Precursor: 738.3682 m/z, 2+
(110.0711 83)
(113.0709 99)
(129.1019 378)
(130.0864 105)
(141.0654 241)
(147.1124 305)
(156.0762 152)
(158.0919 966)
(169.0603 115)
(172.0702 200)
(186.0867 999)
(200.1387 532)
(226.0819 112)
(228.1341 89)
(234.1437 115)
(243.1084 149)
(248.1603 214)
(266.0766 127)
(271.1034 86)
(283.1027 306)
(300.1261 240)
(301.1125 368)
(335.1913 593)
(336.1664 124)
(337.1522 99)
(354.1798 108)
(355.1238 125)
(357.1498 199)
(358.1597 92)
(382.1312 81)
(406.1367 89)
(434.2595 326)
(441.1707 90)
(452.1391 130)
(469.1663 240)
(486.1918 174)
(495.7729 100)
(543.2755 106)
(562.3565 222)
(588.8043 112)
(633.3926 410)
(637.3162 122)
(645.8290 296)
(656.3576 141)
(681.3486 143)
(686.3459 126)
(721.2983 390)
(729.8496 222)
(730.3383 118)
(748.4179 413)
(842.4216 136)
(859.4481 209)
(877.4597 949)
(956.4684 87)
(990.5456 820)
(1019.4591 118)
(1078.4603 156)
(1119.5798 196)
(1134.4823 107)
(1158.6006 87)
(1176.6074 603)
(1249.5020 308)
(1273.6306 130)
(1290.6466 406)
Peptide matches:
  NANGEIEDAKVSTK, 99%
Modifications: none | Molecular formula: C60H102N18O25 | Precursor error: -3.0 ppm | Intensity explained: 76% | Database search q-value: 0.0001 | Order not shown by the fragments: none
Fragment annotation:
186.0867 → b2
158.0919 → a2
877.4597 → y8
990.5456 → y9
1176.6074 → y11
335.1913 → y3
200.1387 → int(AK)
748.4179 → y7
633.3926 → y6
1290.6466 → y12
129.1019 → y1-H2O
301.1125 → int(NGE)
434.2595 → y4
283.1027 → b3-NH3
147.1124 → y1
645.8290 → y12^2
300.1261 → b3
469.1663 → b5-NH3
729.8496 → prec-NH3^2
562.3565 → y5
248.1603 → y2
859.4481 → y8-H2O
172.0702 → int(NG)
357.1498 → b4
1119.5798 → y10
486.1918 → b5
243.1084 → int(ANG)
681.3486 → y13^2
1273.6306 → y12-NH3
637.3162 → y12-NH3^2
169.0603 → b2-NH3
588.8043 → y11^2
130.0864 → y1-NH3
495.7729 → y9^2
358.1597 → int(IED)
1158.6006 → y11-H2O

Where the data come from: Proteolysis was carried out with trypsin. Spectra were acquired by HCD fragmentation; the instrument was Orbitrap Exploris 480.